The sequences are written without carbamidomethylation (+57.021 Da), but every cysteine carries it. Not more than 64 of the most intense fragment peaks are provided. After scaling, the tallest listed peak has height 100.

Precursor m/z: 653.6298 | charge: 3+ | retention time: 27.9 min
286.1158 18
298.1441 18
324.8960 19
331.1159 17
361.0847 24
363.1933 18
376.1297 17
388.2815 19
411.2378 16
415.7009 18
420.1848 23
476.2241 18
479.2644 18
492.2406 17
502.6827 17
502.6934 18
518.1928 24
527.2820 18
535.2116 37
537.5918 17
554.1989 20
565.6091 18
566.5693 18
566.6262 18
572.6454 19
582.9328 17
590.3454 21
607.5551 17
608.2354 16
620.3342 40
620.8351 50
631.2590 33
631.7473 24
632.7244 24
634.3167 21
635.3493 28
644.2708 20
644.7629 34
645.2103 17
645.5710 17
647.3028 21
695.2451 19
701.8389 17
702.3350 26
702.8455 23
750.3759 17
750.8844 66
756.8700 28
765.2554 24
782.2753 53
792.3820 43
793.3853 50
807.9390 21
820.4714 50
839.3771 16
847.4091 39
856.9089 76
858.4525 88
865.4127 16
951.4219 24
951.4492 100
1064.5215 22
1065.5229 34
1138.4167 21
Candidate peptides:
- SCQYQDLLSNCDSLKK - fairly high, 85%
Calculated mass: 1957.8874 Da | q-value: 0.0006 | Precursor neutral mass: 1957.868 Da | Peptide ends: one end was not made by the enzyme | Order not shown by the fragments: S1-Q3, Y4-D6, S9-N10, D12-S13, L14-K16
Assignments: {"b3": 376.1297, "y3": 388.2815, "int QYQ": 420.1848, "y8^2+": 476.2241, "int QYQD": 535.2116, "y5": 590.3454, "y12-H2O^2+": 701.8389, "y12-NH3^2+": 702.3350, "y6": 750.3759, "b6-NH3": 765.2554, "b6": 782.2753, "y13^2+": 792.3820, "y7-NH3": 847.4091, "y8": 951.4492, "y9": 1064.5215}

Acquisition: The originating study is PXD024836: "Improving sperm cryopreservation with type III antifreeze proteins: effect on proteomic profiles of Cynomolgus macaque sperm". The sample: organism: Macaca fascicularis; material: sperm. The sample was digested using trypsin. The mass spectrometer was timsTOF Pro.